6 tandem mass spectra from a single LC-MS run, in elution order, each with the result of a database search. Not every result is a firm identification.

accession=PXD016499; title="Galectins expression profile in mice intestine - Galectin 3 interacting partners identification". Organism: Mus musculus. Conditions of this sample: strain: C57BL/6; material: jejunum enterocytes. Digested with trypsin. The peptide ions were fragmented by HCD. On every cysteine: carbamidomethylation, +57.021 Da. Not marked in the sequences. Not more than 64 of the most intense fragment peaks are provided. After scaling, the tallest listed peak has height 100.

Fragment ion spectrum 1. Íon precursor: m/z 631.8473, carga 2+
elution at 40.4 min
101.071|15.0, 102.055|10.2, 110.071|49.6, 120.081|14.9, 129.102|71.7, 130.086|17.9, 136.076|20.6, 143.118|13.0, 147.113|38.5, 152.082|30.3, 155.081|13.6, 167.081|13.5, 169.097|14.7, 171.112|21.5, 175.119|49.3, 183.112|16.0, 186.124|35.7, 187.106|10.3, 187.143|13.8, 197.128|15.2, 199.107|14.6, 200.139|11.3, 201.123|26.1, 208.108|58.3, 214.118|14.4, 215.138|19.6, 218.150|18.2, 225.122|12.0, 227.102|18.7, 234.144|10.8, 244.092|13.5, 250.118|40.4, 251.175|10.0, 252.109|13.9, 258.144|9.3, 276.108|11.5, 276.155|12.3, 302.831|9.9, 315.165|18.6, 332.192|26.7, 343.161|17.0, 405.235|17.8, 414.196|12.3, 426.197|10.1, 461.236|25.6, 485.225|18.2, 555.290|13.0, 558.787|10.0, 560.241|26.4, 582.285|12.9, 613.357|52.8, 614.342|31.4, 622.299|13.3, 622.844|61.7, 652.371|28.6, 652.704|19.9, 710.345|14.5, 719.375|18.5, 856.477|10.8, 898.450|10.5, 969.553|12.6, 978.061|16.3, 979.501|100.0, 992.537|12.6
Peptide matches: unassigned

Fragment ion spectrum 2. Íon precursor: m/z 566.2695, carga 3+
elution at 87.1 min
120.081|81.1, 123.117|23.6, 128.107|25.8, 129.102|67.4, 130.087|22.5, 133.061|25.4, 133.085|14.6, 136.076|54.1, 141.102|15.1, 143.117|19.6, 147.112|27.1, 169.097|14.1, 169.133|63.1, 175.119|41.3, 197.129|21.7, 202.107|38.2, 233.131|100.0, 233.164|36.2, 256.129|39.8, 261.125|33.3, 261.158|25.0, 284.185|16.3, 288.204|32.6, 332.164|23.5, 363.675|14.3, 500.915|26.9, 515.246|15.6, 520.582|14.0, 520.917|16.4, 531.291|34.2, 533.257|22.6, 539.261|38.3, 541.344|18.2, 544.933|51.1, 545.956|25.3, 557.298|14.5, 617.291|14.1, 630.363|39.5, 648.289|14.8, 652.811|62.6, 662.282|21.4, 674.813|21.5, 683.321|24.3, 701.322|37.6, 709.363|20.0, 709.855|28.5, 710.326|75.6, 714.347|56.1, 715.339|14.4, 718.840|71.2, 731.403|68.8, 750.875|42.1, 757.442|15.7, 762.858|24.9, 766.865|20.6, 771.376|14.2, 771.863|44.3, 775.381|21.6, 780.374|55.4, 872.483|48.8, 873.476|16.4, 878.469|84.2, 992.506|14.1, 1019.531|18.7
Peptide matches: unknown

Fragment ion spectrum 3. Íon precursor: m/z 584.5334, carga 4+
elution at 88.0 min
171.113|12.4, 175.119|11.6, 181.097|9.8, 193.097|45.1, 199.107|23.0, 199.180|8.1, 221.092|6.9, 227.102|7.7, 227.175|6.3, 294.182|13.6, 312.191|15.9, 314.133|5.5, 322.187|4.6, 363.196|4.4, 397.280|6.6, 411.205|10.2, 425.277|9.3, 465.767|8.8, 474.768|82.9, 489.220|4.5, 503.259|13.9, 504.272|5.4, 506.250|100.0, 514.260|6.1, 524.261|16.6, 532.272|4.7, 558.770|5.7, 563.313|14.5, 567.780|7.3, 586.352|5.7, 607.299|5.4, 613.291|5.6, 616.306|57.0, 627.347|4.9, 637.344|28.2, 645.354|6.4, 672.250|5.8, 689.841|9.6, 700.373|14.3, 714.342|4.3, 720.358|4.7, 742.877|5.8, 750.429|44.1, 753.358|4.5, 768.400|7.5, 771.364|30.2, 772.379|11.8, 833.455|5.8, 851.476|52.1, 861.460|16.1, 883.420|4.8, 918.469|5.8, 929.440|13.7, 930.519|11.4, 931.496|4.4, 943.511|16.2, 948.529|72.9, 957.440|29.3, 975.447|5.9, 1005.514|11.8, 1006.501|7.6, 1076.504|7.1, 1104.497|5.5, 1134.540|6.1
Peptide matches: {"[Acetyl]-LRDGETGWFPESFAHSITSR": 0.60}
Assigned peaks:
171.113|12.4 none, 175.119|11.6 y1, 181.097|9.8 none, 193.097|45.1 none, 199.107|23.0 none, 199.180|8.1 none, 221.092|6.9 none, 227.102|7.7 none, 227.175|6.3 none, 294.182|13.6 none, 312.191|15.9 none, 314.133|5.5 internal PES, 322.187|4.6 none, 363.196|4.4 y3, 397.280|6.6 none, 411.205|10.2 y11^3, 425.277|9.3 none, 465.767|8.8 none, 474.768|82.9 none, 489.220|4.5 none, 503.259|13.9 y9^2, 504.272|5.4 none, 506.250|100.0 none, 514.260|6.1 none, 524.261|16.6 none, 532.272|4.7 none, 558.770|5.7 y10-H2O^2, 563.313|14.5 y5, 567.780|7.3 y10^2, 586.352|5.7 none, 607.299|5.4 y11-H2O^2, 613.291|5.6 b5, 616.306|57.0 y11^2, 627.347|4.9 none, 637.344|28.2 none, 645.354|6.4 none, 672.250|5.8 none, 689.841|9.6 y12^2, 700.373|14.3 y6, 714.342|4.3 b6, 720.358|4.7 none, 742.877|5.8 none, 750.429|44.1 none, 753.358|4.5 b7-H2O, 768.400|7.5 none, 771.364|30.2 b7, 772.379|11.8 none, 833.455|5.8 none, 851.476|52.1 none, 861.460|16.1 none, 883.420|4.8 none, 918.469|5.8 y8, 929.440|13.7 a8, 930.519|11.4 none, 931.496|4.4 none, 943.511|16.2 none, 948.529|72.9 none, 957.440|29.3 b8, 975.447|5.9 none, 1005.514|11.8 y9, 1006.501|7.6 none, 1076.504|7.1 none, 1104.497|5.5 b9, 1134.540|6.1 y10

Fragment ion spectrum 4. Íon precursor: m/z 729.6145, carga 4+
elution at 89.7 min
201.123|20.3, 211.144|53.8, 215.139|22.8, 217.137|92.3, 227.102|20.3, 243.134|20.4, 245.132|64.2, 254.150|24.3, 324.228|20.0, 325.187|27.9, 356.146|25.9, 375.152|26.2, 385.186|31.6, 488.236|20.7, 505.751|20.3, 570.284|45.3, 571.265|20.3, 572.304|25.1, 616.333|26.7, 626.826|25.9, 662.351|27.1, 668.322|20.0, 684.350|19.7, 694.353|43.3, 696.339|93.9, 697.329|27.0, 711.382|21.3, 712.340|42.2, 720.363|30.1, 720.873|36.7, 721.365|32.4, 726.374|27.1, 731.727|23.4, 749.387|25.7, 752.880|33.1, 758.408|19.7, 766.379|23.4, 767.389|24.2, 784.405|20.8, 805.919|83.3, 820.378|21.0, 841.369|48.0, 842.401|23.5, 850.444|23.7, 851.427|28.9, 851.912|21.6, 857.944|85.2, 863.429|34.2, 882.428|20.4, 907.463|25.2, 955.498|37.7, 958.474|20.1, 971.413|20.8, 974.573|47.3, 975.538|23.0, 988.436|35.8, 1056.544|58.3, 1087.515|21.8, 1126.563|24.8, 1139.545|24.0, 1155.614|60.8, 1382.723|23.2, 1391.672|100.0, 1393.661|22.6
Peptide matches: no peptide assigned

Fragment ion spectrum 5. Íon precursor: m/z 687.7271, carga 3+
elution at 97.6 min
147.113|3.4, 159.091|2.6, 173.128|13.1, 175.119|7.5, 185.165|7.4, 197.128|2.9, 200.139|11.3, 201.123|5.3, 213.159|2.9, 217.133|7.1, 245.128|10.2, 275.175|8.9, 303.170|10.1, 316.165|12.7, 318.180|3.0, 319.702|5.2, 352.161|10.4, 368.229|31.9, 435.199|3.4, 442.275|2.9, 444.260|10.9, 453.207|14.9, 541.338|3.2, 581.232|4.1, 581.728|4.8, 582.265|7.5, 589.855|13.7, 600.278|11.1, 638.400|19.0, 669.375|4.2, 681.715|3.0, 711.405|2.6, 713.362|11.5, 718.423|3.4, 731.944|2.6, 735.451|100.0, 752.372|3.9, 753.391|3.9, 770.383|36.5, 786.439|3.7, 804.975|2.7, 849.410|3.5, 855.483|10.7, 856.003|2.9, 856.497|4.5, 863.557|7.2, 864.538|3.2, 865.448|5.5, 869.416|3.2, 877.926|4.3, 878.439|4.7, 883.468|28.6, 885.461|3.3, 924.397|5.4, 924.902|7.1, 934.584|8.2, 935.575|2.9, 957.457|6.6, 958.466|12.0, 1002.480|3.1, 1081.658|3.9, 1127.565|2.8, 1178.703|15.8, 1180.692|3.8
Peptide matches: {"AGAHNFLGIPFAKPPVGPLR as its M+2 isotope": 0.99}
Assigned peaks:
147.113|3.4 none, 159.091|2.6 none, 173.128|13.1 none, 175.119|7.5 y1, 185.165|7.4 none, 197.128|2.9 none, 200.139|11.3 none, 201.123|5.3 none, 213.159|2.9 none, 217.133|7.1 none, 245.128|10.2 none, 275.175|8.9 none, 303.170|10.1 none, 316.165|12.7 internal PFA, 318.180|3.0 internal FLG, 319.702|5.2 y6^2, 352.161|10.4 none, 368.229|31.9 y7^2, 435.199|3.4 none, 442.275|2.9 y4, 444.260|10.9 internal PFAK, 453.207|14.9 none, 541.338|3.2 y5, 581.232|4.1 none, 581.728|4.8 none, 582.265|7.5 none, 589.855|13.7 y11^2, 600.278|11.1 none, 638.400|19.0 y6, 669.375|4.2 none, 681.715|3.0 none, 711.405|2.6 none, 713.362|11.5 none, 718.423|3.4 y7-NH3, 731.944|2.6 none, 735.451|100.0 y7, 752.372|3.9 none, 753.391|3.9 none, 770.383|36.5 none, 786.439|3.7 none, 804.975|2.7 y15^2, 849.410|3.5 none, 855.483|10.7 none, 856.003|2.9 none, 856.497|4.5 none, 863.557|7.2 y8, 864.538|3.2 none, 865.448|5.5 none, 869.416|3.2 none, 877.926|4.3 none, 878.439|4.7 none, 883.468|28.6 none, 885.461|3.3 none, 924.397|5.4 none, 924.902|7.1 none, 934.584|8.2 y9, 935.575|2.9 none, 957.457|6.6 none, 958.466|12.0 none, 1002.480|3.1 none, 1081.658|3.9 y10, 1127.565|2.8 none, 1178.703|15.8 y11, 1180.692|3.8 none

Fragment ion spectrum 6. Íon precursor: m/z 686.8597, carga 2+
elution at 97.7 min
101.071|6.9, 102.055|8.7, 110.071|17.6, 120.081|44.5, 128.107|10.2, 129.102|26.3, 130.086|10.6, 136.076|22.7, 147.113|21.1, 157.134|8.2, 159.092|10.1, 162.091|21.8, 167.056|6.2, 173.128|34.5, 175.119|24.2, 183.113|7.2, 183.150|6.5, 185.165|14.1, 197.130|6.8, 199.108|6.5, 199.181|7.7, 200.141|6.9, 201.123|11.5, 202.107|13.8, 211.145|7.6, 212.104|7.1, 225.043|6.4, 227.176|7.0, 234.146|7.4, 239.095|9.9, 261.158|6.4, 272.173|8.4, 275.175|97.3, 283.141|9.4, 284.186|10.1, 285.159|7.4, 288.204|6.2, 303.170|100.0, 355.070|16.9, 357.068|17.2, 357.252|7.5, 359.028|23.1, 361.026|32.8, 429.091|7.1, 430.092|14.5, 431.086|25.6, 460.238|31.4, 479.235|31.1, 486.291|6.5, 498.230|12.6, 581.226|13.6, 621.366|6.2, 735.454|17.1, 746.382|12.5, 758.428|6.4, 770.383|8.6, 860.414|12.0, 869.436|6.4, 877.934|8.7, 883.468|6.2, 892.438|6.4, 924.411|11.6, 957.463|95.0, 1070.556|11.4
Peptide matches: {"[Acetyl]-FLIPNASQPESK": 0.70}
Assigned peaks:
101.071|6.9 immonium Q, 102.055|8.7 immonium E, 110.071|17.6 none, 120.081|44.5 immonium F, 128.107|10.2 none, 129.102|26.3 y1-H2O, 130.086|10.6 y1-NH3, 136.076|22.7 none, 147.113|21.1 y1, 157.134|8.2 none, 159.092|10.1 none, 162.091|21.8 a1, 167.056|6.2 none, 173.128|34.5 none, 175.119|24.2 none, 183.113|7.2 none, 183.150|6.5 internal IP-CO, 185.165|14.1 none, 197.130|6.8 none, 199.108|6.5 none, 199.181|7.7 internal LI-CO, 200.141|6.9 none, 201.123|11.5 none, 202.107|13.8 none, 211.145|7.6 internal IP, 212.104|7.1 internal PN, 225.043|6.4 none, 227.176|7.0 internal LI, 234.146|7.4 y2, 239.095|9.9 none, 261.158|6.4 none, 272.173|8.4 none, 275.175|97.3 a2, 283.141|9.4 internal PNA, 284.186|10.1 none, 285.159|7.4 b2-H2O, 288.204|6.2 none, 303.170|100.0 b2, 355.070|16.9 none, 357.068|17.2 none, 357.252|7.5 none, 359.028|23.1 none, 361.026|32.8 none, 429.091|7.1 none, 430.092|14.5 none, 431.086|25.6 none, 460.238|31.4 y4, 479.235|31.1 y9^2, 486.291|6.5 none, 498.230|12.6 internal PNASQ, 581.226|13.6 none, 621.366|6.2 none, 735.454|17.1 none, 746.382|12.5 y7, 758.428|6.4 none, 770.383|8.6 none, 860.414|12.0 y8, 869.436|6.4 none, 877.934|8.7 none, 883.468|6.2 none, 892.438|6.4 none, 924.411|11.6 none, 957.463|95.0 y9, 1070.556|11.4 y10